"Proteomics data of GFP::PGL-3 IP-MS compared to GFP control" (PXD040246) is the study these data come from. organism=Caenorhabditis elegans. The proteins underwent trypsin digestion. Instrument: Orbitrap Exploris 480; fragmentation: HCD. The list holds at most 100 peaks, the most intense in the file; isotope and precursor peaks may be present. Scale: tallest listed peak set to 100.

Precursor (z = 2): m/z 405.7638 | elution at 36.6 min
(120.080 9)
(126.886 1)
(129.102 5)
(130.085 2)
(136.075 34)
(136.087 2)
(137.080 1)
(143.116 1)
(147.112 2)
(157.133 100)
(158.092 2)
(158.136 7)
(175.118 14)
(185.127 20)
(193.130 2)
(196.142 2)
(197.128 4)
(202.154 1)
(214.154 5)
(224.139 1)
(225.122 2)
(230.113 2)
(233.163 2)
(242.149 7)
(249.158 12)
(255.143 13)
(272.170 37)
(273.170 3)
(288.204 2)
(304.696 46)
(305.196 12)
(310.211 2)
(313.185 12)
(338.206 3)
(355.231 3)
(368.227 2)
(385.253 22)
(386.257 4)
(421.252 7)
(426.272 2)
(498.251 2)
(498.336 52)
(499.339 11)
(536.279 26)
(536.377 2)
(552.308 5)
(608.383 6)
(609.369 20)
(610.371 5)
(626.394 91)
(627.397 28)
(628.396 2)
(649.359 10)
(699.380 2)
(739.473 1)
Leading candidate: AIQLLPR 0.99
Formula: C37H67N11O9; Calculated monoisotopic mass: 809.5123 Da; Cleavages seen: 6 of 6; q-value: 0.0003; Protein: Protein transport protein Sec24C (sec-24.1, Q19371); Observed mass: 809.513 Da; Stretches of unproven order: none
Fragment matches: 157.133 (a2) | 158.092 (y1-NH3) | 158.136 (a2 13C) | 175.118 (y1) | 185.127 (b2) | 214.154 (internal IQ-CO) | 242.149 (internal IQ) | 255.143 (y2-NH3) | 272.170 (y2) | 313.185 (b3) | 355.231 (internal IQL) | 368.227 (y3-NH3) | 385.253 (y3) | 386.257 (y3 13C) | 426.272 (b4) | 498.336 (y4) | 499.339 (y4 13C) | 609.369 (y5-NH3) | 610.371 (y5-NH3 13C) | 626.394 (y5) | 627.397 (y5 13C) | 628.396 (y5 13C2) | 739.473 (y6)